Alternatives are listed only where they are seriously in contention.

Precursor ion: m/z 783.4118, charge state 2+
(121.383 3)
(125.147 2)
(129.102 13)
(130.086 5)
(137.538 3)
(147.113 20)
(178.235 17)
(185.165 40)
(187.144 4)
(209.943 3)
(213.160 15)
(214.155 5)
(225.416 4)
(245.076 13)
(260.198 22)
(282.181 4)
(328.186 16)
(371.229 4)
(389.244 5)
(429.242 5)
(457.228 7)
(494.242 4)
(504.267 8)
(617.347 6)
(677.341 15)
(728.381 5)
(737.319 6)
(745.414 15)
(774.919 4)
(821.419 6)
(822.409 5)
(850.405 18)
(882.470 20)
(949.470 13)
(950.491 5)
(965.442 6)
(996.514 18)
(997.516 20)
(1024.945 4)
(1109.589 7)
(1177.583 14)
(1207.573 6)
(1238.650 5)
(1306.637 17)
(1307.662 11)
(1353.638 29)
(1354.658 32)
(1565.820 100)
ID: VIDELNHQIN(+0.98)ELK
Probability correct: 0.99
Modifications: deamidation on N10 | Molecular formula: C68H112N18O24 | Precursor error: -0.4 ppm | Bonds covered: 11 of 12 | Observed mass: 1564.809 Da
Marked peaks:
(121.383 3) [?]
(125.147 2) [?]
(129.102 13) [y1-H2O]
(130.086 5) [y1-NH3]
(137.538 3) [?]
(147.113 20) [y1]
(178.235 17) [?]
(185.165 40) [a2]
(187.144 4) [?]
(209.943 3) [?]
(213.160 15) [b2]
(214.155 5) [?]
(225.416 4) [?]
(245.076 13) [internal DE]
(260.198 22) [y2]
(282.181 4) [?]
(328.186 16) [b3]
(371.229 4) [y3-H2O]
(389.244 5) [y3]
(429.242 5) [?]
(457.228 7) [b4]
(494.242 4) [?]
(504.267 8) [y4]
(617.347 6) [y5]
(677.341 15) [y11²⁺]
(728.381 5) [y6-NH3]
(737.319 6) [?]
(745.414 15) [y6]
(774.919 4) [?]
(821.419 6) [b7]
(822.409 5) [?]
(850.405 18) [?]
(882.470 20) [y7]
(949.470 13) [b8]
(950.491 5) [?]
(965.442 6) [?]
(996.514 18) [y8]
(997.516 20) [y8 isotope]
(1024.945 4) [?]
(1109.589 7) [y9]
(1177.583 14) [b10]
(1207.573 6) [?]
(1238.650 5) [y10]
(1306.637 17) [b11]
(1307.662 11) [?]
(1353.638 29) [y11]
(1354.658 32) [?]
(1565.820 100) [p]

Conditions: Species listed for the study: Spodoptera frugiperda and Trichoplusia ni. The sample: strain: High Five; material: cells; extract: tryptic peptides, high pH reversed-phase prefractionated; method: MaxQuant Andromeda peak list, HCD FTMS. Protein cleavage by trypsin. The software merged each recognised isotope cluster into one peak at charge 1.